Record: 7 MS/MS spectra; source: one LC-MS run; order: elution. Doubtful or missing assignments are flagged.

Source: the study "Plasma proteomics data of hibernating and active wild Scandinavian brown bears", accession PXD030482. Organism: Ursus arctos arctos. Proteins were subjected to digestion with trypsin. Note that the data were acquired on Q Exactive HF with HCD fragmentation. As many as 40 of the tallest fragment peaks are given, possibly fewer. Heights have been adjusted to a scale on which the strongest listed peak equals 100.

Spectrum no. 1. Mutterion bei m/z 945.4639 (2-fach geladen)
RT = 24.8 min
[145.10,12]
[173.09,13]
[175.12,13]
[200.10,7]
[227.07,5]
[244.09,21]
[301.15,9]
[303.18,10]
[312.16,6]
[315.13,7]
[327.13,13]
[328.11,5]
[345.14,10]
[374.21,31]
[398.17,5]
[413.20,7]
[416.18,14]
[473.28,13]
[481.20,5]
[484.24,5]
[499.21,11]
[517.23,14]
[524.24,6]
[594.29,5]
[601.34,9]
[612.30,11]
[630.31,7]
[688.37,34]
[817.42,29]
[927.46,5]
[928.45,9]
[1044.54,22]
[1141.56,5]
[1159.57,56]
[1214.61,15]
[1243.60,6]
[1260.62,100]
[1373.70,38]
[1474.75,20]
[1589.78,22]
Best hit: TAQDTLTS(+27.99)VQESQVAQR (90%)
Elemental formula: C76H128N24O32
Intensity explained: 91%
Cleavages seen: 14 of 16
Peaks accounted for: a2 145.10 | b2 173.09 | y1 175.12 | AQ internal 200.10 | QD internal 244.09 | b3 301.15 | y2 303.18 | AQD internal 315.13 | QDT-H2O internal 327.13 | QDT internal 345.14 | y3 374.21 | b4-H2O 398.17 | b4 416.18 | y4 473.28 | b5-H2O 499.21 | b5 517.23 | y5 601.34 | b6-H2O 612.30 | b6 630.31 | y6 688.37 | y7 817.42 | y8-H2O 927.46 | y8-NH3 928.45 | y9 1044.54 | y10-H2O 1141.56 | y10 1159.57 | y11-NH3 1243.60 | y11 1260.62 | y12 1373.70 | y13 1474.75 | y14 1589.78

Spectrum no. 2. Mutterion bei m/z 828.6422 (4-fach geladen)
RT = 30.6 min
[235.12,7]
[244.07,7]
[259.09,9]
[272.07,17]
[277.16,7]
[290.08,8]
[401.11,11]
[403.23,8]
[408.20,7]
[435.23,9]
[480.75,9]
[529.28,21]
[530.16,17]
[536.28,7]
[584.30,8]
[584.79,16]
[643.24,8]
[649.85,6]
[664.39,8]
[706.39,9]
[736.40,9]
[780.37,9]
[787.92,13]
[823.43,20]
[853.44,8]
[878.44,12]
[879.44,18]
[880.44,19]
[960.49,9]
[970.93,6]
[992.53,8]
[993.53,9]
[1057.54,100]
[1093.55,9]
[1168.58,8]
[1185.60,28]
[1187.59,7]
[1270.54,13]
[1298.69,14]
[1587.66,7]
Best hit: EC(+57.02)EEIIRN(+0.98)GGETSEMYLIQPHSSITPYR via the M+1 peak (90%)
Elemental formula: C141H220N38O50S2
Intensity explained: 77%
Cleavages seen: 12 of 27
Peaks accounted for: PH internal 235.12 | EE internal 259.09 | b2-H2O 272.07 | YL internal 277.16 | b2 290.08 | b3-H2O 401.11 | MYL internal 408.20 | y3 435.23 | y8^2 480.75 | y9^2 529.28 | b4-H2O 530.16 | y4 536.28 | y10-H2O^2 584.30 | y10-NH3^2 584.79 | b5-H2O 643.24 | y11^2 649.85 | y12^2 706.39 | y6 736.40 | y13^2 787.92 | y7 823.43 | y14^2 853.44 | y8 960.49 | y9 1057.54 | y10-NH3 1168.58 | y10 1185.60 | b11-H2O 1270.54 | y11 1298.69 | b14-H2O 1587.66

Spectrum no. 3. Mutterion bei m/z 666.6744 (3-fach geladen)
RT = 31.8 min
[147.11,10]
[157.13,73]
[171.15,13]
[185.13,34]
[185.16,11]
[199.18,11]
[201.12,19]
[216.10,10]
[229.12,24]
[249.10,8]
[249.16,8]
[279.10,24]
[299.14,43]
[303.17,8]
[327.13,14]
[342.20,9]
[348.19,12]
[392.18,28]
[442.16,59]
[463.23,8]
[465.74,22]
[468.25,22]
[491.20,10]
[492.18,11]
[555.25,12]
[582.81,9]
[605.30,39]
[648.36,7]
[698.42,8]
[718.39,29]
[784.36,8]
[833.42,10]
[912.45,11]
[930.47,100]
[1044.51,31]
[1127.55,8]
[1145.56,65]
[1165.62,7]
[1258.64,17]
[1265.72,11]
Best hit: ALYYDLITNPDIHGTYK via the M+1 peak (99%)
Elemental formula: C93H137N21O28
Intensity explained: 85%
Cleavages seen: 11 of 16
Peaks accounted for: y1 147.11 | a2 157.13 | b2 185.13 | DL-CO internal 201.12 | TN internal 216.10 | DL internal 229.12 | YD internal 279.10 | YY-CO internal 299.14 | YY internal 327.13 | DLI internal 342.20 | b3 348.19 | YDL internal 392.18 | YYD internal 442.16 | PDIH internal 463.23 | y8^2 465.74 | y4 468.25 | LYYD internal 555.25 | y5 605.30 | y6 718.39 | y7 833.42 | y8-H2O 912.45 | y8 930.47 | y9 1044.51 | y10-H2O 1127.55 | y10 1145.56 | y11 1258.64

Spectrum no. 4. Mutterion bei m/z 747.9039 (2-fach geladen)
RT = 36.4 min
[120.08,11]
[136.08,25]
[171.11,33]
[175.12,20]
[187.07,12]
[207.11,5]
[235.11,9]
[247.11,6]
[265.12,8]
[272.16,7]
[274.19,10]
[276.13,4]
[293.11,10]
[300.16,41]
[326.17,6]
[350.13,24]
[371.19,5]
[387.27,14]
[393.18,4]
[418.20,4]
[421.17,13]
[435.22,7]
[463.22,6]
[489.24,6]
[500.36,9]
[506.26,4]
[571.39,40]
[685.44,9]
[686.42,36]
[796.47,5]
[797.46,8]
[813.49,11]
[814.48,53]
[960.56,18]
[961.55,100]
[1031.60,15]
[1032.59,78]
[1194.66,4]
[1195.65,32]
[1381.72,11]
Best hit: LGEYAFQN(+0.98)ALLVR (98%)
Elemental formula: C69H107N17O20
Intensity explained: 86%
Cleavages seen: 12 of 12
Peaks accounted for: F immonium 120.08 | Y immonium 136.08 | b2 171.11 | y1 175.12 | GE internal 187.07 | YA-CO internal 207.11 | YA internal 235.11 | EY-CO internal 265.12 | a3 272.16 | y2 274.19 | FQ internal 276.13 | EY internal 293.11 | b3 300.16 | GEY internal 350.13 | y3 387.27 | GEYA internal 421.17 | a4 435.22 | b4 463.22 | y4 500.36 | y5 571.39 | y6 686.42 | y7-NH3 797.46 | y7 814.48 | y8 961.55 | y9 1032.59 | y10 1195.65 | y12 1381.72

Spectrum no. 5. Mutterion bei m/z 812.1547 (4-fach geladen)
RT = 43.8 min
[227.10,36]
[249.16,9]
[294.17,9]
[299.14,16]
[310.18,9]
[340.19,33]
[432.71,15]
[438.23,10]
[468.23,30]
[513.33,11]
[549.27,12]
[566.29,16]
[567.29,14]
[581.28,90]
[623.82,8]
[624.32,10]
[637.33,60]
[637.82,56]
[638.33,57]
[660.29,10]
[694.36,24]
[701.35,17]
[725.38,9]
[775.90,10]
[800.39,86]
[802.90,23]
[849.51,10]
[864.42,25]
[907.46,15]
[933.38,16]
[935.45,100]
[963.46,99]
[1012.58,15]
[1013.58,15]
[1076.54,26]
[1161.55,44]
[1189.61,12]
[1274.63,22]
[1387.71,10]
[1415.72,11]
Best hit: YLYEVARRHPYFYAPELLYYAQQYK via the M+1 peak (90%)
Elemental formula: C158H218N36O39
Intensity explained: 34%
Cleavages seen: 8 of 24
Peaks accounted for: a2 249.16 | y2 310.18 | PEL internal 340.19 | y3 438.23 | y4-NH3 549.27 | y4 566.29 | y5 637.33 | y6 800.39 | y7 963.46 | y8 1076.54 | y11 1415.72

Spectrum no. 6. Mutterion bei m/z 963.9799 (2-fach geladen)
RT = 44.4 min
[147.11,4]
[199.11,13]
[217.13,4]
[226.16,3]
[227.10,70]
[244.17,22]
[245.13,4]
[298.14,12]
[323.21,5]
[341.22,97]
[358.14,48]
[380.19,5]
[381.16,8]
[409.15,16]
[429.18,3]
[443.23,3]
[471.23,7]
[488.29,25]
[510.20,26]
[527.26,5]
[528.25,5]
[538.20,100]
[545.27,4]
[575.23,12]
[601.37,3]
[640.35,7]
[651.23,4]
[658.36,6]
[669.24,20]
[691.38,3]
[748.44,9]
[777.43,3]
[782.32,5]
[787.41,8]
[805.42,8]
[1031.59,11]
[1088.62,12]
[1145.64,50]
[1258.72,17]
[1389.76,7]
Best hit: C(+39.99)PAPEMLGGPSVFIFPPK (65%); anything else (35%)
Peaks accounted for: y1 147.11 | PE-CO internal 199.11 | FP-CO internal 217.13 | y2-H2O 226.16 | PE internal 227.10 | y2 244.17 | FP internal 245.13 | APE internal 298.14 | y3-H2O 323.21 | y3 341.22 | PEM internal 358.14 | a4 381.16 | b4 409.15 | APEM internal 429.18 | PEML internal 471.23 | y4 488.29 | a5 510.20 | PEMLG internal 528.25 | b5 538.20 | y5 601.37 | b6-H2O 651.23 | b6 669.24 | PSVFIF internal 691.38 | y6 748.44 | b7 782.32 | y9 1031.59 | y10 1088.62 | y11 1145.64 | y12 1258.72 | y13 1389.76

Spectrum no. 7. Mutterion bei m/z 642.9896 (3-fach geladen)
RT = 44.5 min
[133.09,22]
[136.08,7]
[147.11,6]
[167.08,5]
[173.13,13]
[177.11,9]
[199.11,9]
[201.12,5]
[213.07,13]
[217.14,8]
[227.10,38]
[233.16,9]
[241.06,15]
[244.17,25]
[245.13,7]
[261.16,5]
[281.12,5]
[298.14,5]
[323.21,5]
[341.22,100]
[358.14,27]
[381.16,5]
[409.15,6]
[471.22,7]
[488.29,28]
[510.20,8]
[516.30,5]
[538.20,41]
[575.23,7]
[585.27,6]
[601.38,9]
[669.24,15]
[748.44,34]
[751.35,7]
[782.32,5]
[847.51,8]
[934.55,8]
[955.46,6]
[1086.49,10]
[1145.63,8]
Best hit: C(+39.99)PAPEMLGGPSVFIFPPK (75%); anything else (25%)
Peaks accounted for: y1 147.11 | PE-CO internal 199.11 | a2 213.07 | FP-CO internal 217.14 | PE internal 227.10 | FI-CO internal 233.16 | b2 241.06 | y2 244.17 | FP internal 245.13 | FI internal 261.16 | APE internal 298.14 | y3-H2O 323.21 | y3 341.22 | PEM internal 358.14 | b4 409.15 | PEML internal 471.22 | y4 488.29 | a5 510.20 | y9^2 516.30 | b5 538.20 | PEMLGG internal 585.27 | y5 601.38 | b6 669.24 | y6 748.44 | b7 782.32 | y7 847.51 | y8 934.55 | y11 1145.63